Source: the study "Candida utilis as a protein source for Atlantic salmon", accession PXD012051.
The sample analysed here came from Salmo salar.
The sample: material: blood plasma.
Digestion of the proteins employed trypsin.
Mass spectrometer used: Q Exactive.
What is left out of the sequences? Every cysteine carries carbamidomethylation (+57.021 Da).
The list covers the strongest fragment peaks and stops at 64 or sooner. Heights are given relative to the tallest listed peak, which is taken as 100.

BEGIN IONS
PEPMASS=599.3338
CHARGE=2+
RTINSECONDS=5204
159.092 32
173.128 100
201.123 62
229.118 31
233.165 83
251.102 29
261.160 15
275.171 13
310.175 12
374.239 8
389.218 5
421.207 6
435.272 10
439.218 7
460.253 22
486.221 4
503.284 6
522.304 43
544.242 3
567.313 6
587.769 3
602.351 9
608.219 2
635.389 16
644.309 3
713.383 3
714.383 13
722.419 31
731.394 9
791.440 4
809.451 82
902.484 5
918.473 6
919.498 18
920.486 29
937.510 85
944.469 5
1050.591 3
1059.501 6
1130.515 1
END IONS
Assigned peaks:
internal SI-CO	173.13
internal SI	201.12
a2	233.17
b2	261.16
b3	389.22
y3	435.27
y8-H2O²⁺	460.25
y4	522.30
y5	635.39
y6	722.42
y7-H2O	791.44
y7	809.45
y8-H2O	919.50
y8-NH3	920.49
y8	937.51
y9	1050.59
Interpretation: FIQSSISFLR
Chance of being right: 0.99
Modified residues: none | Chemical formula: C56H88N14O15 | Intensity explained: 73% | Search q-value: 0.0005 | Neutral mass: 1196.653 Da